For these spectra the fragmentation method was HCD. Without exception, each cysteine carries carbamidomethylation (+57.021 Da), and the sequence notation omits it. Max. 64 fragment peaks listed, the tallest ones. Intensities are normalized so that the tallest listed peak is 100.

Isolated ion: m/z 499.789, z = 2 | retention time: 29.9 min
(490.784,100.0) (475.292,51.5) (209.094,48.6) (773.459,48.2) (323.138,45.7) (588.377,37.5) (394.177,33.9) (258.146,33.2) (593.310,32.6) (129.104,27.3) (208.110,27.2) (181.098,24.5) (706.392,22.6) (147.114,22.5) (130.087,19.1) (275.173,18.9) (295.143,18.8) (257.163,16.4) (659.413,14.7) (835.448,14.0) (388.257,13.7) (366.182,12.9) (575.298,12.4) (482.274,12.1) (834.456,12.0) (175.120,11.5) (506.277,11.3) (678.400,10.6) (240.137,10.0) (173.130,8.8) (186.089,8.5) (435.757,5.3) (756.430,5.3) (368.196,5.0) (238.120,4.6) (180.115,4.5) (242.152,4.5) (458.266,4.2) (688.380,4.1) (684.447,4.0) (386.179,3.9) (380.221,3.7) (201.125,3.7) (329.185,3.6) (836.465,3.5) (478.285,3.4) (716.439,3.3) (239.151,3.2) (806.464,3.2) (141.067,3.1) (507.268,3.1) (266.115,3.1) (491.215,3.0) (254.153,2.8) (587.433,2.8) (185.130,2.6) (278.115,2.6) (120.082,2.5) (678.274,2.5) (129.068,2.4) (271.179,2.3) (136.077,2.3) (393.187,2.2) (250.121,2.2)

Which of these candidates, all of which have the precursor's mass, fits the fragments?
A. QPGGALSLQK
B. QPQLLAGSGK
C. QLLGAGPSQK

A.

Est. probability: 99%
Identified fragments: 490.784 (prec-H2O²⁺), 475.292 (y4), 209.094 (b2-NH3), 773.459 (y8), 323.138 (b4-NH3), 588.377 (y5), 394.177 (b5-NH3), 258.146 (y2-NH3), 593.310 (b7-H2O), 129.104 (y1-H2O), 208.110 (b2-H2O), 706.392 (b8-H2O), 147.114 (y1), 130.087 (y1-NH3), 275.173 (y2), 257.163 (y2-H2O), 659.413 (y6), 835.448 (b9-NH3), 388.257 (y3), 834.456 (b9-H2O), 506.277 (b6-H2O), 173.130 (internal-LS-CO), 186.089 (internal-GGA), 435.757 (y9²⁺), 756.430 (y8-NH3), 242.152 (internal-LQ), 458.266 (y4-NH3), 201.125 (internal-LS), 329.185 (internal-SLQ), 716.439 (y7), 266.115 (b3-NH3), 185.130 (internal-AL), 129.068 (internal-GA), 393.187 (b5-H2O)